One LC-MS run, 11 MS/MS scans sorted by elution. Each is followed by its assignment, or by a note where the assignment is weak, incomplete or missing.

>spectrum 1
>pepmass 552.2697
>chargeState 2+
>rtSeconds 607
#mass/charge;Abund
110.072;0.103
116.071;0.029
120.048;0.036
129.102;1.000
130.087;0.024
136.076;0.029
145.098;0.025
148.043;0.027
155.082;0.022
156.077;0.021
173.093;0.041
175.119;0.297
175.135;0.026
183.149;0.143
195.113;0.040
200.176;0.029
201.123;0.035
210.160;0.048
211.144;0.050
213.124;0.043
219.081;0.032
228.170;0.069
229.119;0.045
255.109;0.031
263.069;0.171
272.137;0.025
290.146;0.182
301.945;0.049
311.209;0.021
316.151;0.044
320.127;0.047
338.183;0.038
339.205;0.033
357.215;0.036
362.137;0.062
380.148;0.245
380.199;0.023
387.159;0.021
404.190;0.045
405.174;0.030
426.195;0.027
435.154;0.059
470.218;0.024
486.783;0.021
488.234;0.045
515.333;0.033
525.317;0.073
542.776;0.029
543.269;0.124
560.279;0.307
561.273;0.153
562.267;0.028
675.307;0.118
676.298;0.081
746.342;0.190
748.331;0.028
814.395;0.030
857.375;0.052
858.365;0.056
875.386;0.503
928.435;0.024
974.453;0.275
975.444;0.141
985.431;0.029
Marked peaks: {"y8": 875.386, "y5": 560.279, "y1": 175.119, "y9": 974.453, "y7": 746.342, "y2": 290.146, "y6": 675.307, "b2": 228.170, "y8-NH3": 858.365, "y8-H2O": 857.375, "b2-NH3": 211.144, "b2-H2O": 210.160, "y3": 404.190, "internal VE": 229.119, "b3": 357.215, "internal VE-CO": 201.123, "b3-H2O": 339.205, "p-H2O++": 542.776, "a2": 200.176, "y2-H2O": 272.137, "b9": 928.435, "y3-NH3": 387.159}
Call: KVEADGVNDR with an M+1 precursor
ID confidence: 90%

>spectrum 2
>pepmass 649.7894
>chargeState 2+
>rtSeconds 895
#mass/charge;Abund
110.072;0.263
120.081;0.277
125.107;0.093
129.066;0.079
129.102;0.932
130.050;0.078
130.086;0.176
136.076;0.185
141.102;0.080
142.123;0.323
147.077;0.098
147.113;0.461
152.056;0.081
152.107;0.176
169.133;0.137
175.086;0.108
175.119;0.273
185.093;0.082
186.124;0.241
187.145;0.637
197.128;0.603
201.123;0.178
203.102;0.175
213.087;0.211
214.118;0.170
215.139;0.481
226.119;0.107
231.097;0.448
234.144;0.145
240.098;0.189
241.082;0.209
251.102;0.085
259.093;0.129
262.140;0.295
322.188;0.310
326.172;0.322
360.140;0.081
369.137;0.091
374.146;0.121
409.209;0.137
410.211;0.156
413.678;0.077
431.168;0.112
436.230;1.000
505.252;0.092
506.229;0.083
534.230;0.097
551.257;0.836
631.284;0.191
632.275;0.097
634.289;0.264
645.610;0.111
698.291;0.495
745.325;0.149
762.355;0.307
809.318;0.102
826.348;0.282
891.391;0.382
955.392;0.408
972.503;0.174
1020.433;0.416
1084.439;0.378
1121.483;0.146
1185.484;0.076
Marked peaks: {"y3": 436.230, "y4": 551.257, "a2": 187.145, "b2-H2O": 197.128, "y5": 698.291, "b2": 215.139, "internal TE": 231.097, "y8-CH4SO": 1020.433, "y7": 955.392, "y7-CH4SO": 891.391, "y8": 1084.439, "b3-H2O": 326.172, "y2": 322.188, "y6-CH4SO": 762.355, "y6": 826.348, "immonium F": 120.081, "y1": 175.119, "y5-CH4SO": 634.289, "internal TE-H2O": 213.087, "internal EE-H2O": 241.082, "internal TE-CO": 203.102, "y9-CH4SO": 1121.483, "internal EE": 259.093, "y6-NH3": 809.318, "y4-NH3": 534.230, "internal TEE": 360.140, "y6++": 413.678, "y9": 1185.484}
Call: LTEEQM[+15.9949]N[+0.9840]NFR
ID confidence: 90%
Runners-up: LTEEQM[+15.9949]NN[+0.9840]FR, probability 5%

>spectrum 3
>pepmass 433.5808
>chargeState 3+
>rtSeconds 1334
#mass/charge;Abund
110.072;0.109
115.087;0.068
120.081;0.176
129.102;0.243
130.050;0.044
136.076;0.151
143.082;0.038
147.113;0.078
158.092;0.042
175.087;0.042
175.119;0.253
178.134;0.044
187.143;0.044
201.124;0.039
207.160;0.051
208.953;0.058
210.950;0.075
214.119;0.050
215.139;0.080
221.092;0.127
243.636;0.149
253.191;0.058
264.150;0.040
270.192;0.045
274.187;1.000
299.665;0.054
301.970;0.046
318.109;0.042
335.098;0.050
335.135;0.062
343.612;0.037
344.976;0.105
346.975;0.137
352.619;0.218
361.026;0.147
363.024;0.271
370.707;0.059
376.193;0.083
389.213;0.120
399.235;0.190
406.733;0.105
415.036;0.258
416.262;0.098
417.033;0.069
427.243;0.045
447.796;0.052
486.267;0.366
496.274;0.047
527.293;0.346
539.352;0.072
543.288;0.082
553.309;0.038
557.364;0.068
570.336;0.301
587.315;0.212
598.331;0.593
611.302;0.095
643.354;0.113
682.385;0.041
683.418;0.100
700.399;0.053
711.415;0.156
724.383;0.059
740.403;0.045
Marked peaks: {"y2": 274.187, "b5": 598.331, "y4": 486.267, "b4": 527.293, "a5": 570.336, "y1": 175.119, "y5": 587.315, "b3": 399.235, "b6": 711.415, "y4++": 243.636, "y3": 389.213, "b7++": 406.733, "a6": 683.418, "internal LT": 215.139, "b5++": 299.665, "y6": 700.399, "p-H2O+++": 427.243, "b2": 270.192, "internal LT-CO": 187.143, "y1-NH3": 158.092, "y6-H2O": 682.385, "b4++": 264.150, "b10-H2O++": 553.309}
Call: RLEQALTPDVR with an M+1 precursor
ID confidence: 99%

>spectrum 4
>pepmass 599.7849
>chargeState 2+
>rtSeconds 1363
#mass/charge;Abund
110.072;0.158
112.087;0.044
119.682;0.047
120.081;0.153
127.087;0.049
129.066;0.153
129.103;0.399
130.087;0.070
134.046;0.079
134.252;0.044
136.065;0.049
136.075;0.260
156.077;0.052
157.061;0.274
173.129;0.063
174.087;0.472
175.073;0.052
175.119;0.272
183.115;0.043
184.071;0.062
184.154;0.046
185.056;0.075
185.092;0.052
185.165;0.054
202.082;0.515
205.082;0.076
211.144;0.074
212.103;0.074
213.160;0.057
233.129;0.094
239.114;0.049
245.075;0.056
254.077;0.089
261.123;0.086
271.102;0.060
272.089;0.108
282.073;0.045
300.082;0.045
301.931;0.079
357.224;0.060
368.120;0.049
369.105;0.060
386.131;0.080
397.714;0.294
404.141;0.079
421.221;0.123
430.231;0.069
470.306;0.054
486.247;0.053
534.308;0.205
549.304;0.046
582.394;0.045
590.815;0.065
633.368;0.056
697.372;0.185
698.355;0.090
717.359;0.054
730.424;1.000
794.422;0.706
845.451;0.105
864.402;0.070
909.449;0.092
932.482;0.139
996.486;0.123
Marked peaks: {"y6-CH4SO": 730.424, "y6": 794.422, "b2": 202.082, "a2": 174.087, "y6++": 397.714, "internal SS-H2O": 157.061, "y1": 175.119, "immonium Y": 136.075, "y4": 534.308, "y5": 697.372, "y8-CH4SO": 932.482, "y8": 996.486, "y3": 421.221, "b3-NH3": 272.089, "y7-CH4SO": 845.451, "y7": 909.449, "a3": 261.123, "b4-H2O": 386.131, "b4": 404.141, "b2-NH3": 185.056, "b2-H2O": 184.071, "y3-CH4SO": 357.224, "b3-H2O": 271.102, "y5-CH4SO": 633.368, "y4-CH4SO": 470.306, "internal SS": 175.073, "immonium R-NH3": 112.087}
Call: NSSDPYIM[+15.9949]VR with an M+1 precursor
ID confidence: 80%
Runners-up: NSSDPYLM[+15.9949]VR with an M+1 precursor, probability 20%

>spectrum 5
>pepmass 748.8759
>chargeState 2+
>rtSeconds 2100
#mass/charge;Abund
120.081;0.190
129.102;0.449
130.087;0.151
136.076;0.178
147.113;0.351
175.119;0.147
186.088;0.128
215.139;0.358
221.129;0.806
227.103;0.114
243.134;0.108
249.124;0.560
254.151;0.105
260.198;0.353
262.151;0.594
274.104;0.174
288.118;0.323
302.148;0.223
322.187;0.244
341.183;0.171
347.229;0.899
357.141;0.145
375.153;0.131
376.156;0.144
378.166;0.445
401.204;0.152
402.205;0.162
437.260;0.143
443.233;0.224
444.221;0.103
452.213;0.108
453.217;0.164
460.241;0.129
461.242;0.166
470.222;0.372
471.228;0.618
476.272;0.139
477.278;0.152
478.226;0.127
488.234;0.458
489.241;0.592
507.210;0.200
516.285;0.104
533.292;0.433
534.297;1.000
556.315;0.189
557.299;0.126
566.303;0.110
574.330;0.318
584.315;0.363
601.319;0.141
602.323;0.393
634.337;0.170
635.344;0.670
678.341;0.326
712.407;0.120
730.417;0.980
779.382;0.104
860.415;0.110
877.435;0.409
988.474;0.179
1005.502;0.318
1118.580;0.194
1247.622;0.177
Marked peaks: {"a2": 221.129, "y2": 262.151, "b2": 249.124, "b3": 378.166, "y8": 877.435, "y6": 678.341, "y9": 1005.502, "y10": 1118.580, "immonium F": 120.081, "y9-NH3": 988.474, "y11": 1247.622, "y1": 175.119, "y4": 478.226, "y8-NH3": 860.415}
Call: TFELQQASITDSR with an M+1 precursor
ID confidence: 99%

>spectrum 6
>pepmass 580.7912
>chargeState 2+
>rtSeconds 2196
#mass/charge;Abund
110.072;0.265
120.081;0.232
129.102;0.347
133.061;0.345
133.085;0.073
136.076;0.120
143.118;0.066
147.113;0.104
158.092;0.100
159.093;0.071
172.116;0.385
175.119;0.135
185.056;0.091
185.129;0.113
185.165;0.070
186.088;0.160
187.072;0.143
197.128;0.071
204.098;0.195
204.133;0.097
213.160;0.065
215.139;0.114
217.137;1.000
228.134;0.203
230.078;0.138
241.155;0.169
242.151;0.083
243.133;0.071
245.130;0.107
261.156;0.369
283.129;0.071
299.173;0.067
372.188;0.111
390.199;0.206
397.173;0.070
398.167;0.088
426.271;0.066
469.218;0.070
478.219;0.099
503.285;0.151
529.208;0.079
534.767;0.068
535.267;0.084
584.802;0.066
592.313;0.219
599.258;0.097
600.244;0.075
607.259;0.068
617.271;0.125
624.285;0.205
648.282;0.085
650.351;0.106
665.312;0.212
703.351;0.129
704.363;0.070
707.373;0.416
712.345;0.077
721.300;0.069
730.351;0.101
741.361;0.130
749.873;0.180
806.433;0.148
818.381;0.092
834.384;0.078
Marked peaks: {"y1": 133.061, "y2": 204.098, "y2-H2O": 186.088, "y2-NH3": 187.072, "b6": 617.271, "b7": 730.351, "b6-H2O": 599.258, "b4-NH3": 398.167, "b5-NH3": 529.208, "b7-H2O": 712.345, "b6-NH3": 600.244}
Call: QASQMAILNAN
ID confidence: 90%

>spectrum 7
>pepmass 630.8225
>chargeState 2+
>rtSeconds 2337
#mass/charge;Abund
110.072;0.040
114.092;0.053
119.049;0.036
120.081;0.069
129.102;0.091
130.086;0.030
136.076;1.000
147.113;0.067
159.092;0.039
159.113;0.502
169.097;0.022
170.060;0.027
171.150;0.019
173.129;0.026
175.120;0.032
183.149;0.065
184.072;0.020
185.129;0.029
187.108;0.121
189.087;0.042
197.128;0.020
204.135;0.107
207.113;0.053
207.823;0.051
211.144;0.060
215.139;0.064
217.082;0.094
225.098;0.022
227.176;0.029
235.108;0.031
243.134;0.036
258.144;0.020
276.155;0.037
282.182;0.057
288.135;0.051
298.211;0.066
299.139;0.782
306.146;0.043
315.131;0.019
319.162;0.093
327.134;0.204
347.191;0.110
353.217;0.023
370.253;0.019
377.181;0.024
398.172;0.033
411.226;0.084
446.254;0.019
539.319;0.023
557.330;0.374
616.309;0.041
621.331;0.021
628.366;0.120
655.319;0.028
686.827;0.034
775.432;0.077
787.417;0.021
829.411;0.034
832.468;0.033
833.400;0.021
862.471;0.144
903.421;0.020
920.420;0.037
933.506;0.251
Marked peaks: {"immonium Y": 136.076, "a2": 299.139, "y5": 557.330, "y9": 933.506, "b2": 327.134, "y8": 862.471, "y6": 628.366, "y3": 347.191, "y1-H2O": 129.102, "internal PLAE": 411.226, "y7": 775.432, "immonium F": 120.081, "y1": 147.113, "internal PL-CO": 183.149, "internal PL": 211.144, "internal APL": 282.182, "internal YA-CO": 207.113, "internal ASF-H2O": 288.135, "internal ASF": 306.146, "y2": 276.155, "b3": 398.172, "internal YA": 235.108, "y1-NH3": 130.086, "internal LA": 185.129, "internal ASFA": 377.181, "internal APLA": 353.217, "y5-H2O": 539.319, "internal AP": 169.097, "y2-H2O": 258.144}
Call: YYASFAPLAEK with an M+1 precursor
ID confidence: 99%

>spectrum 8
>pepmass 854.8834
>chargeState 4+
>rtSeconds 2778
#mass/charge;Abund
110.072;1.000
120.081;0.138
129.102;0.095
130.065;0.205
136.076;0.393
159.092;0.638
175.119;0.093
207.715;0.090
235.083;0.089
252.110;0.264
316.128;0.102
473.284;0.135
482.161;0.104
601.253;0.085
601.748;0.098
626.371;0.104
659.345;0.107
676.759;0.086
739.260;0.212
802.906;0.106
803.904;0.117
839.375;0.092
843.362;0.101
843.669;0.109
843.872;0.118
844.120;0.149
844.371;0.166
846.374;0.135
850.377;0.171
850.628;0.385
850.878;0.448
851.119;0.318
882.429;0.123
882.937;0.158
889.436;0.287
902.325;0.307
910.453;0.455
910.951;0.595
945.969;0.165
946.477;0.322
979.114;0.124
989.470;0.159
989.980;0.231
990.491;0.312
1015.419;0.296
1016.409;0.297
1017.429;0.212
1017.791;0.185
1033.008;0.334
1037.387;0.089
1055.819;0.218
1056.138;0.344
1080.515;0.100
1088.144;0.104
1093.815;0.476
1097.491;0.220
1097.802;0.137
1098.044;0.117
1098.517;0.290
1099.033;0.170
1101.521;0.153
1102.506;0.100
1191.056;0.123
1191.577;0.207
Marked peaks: {"immonium H": 110.072, "immonium W": 159.092, "y17++ iso1": 910.951, "y29+++": 1093.815, "y17++": 910.453, "p-NH3++++ iso1": 850.878, "immonium Y": 136.076, "p-NH3++++": 850.628, "y20++": 1033.008, "y18++ iso1": 946.477, "b7": 902.325, "b8": 1015.419, "y8": 889.436, "b2": 252.110, "y19++ iso1": 989.980, "y28+++": 1055.819, "b6": 739.260, "p-H2O++++": 850.377, "y18++": 945.969, "y19++": 989.470, "y10": 1101.521, "immonium F": 120.081, "y4": 473.284, "y26+++": 979.114, "y6": 659.345, "y14++": 802.906, "b4": 482.161, "b22+++": 843.362, "y1": 175.119, "b2-NH3": 235.083, "b10++": 676.759, "b9++": 601.253}
Call: HNDDEQYIWESSAGGTFSIRPDTEGEQLGR with a sodium ion in place of a proton (+21.982 Da); the site is not settled
ID confidence: 90%

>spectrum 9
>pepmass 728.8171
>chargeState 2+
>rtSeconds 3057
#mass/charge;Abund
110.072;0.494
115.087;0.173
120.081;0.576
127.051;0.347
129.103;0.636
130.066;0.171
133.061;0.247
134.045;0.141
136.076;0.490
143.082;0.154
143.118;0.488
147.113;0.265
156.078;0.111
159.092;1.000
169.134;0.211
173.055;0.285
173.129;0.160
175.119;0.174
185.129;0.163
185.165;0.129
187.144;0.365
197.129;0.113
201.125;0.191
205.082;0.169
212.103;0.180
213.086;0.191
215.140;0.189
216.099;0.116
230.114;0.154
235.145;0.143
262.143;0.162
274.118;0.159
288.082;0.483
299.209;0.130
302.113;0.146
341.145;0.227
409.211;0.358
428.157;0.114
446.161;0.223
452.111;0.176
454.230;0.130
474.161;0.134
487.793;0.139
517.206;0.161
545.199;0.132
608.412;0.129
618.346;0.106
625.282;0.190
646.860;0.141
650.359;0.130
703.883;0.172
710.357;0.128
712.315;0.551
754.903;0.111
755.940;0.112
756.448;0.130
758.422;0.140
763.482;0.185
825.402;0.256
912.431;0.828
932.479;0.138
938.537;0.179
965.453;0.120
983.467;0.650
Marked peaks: {"immonium W": 159.092, "y8": 912.431, "y9": 983.467, "y1-H2O": 129.103, "immonium F": 120.081, "y6": 712.315, "b3": 288.082, "y3": 409.211, "b2": 173.055, "y1": 147.113, "y7": 825.402, "y5": 625.282, "y2": 262.143, "a5": 517.206, "b4": 474.161, "b5": 545.199, "y9-H2O": 965.453}
Call: N[+0.9840]GDWASISSEFDK
ID confidence: 98%

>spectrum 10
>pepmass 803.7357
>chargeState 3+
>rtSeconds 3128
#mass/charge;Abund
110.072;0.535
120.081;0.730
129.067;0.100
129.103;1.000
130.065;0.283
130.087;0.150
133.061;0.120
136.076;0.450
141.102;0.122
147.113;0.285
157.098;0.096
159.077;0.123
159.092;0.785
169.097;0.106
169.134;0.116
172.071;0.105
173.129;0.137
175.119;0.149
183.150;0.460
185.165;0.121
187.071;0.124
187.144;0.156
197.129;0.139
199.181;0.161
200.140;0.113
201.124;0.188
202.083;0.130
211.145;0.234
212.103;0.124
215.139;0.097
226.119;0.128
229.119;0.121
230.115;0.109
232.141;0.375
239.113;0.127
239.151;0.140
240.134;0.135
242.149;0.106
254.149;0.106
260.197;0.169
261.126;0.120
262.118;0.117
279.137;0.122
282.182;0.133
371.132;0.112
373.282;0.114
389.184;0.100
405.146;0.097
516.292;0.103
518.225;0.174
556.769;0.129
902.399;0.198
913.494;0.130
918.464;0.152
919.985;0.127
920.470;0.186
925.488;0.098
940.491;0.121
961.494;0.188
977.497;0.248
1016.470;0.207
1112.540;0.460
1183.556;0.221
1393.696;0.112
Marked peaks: {"y9": 1112.540, "immonium Y": 136.076, "y2": 232.141, "y10": 1183.556, "b9": 1016.470, "y7": 902.399, "b4": 518.225, "y1": 175.119, "internal API": 282.182, "y9++": 556.769, "y12": 1393.696, "b3": 405.146}
Call: M[+15.9949]EQIIADQAPIAPIYQYTN[+0.9840]GR
ID confidence: 75%

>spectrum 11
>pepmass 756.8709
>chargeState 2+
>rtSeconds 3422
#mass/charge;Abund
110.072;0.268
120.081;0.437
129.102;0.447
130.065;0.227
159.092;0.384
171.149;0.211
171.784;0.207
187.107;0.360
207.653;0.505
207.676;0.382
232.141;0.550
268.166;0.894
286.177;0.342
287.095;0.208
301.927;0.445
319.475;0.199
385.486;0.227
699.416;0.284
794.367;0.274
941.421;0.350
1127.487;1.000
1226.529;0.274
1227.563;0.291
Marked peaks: {"y9": 1127.487, "b3-H2O": 268.166, "y2": 232.141, "immonium F": 120.081, "immonium W": 159.092, "b2": 187.107, "y7": 941.421, "b3": 286.177, "y6": 794.367}
Call: VSVVGEFNFWDGR with an M+1 precursor
ID confidence: 99%

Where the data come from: Enzyme used for proteolysis: trypsin. The measurements used Q Exactive as the mass spectrometer and HCD for fragmentation.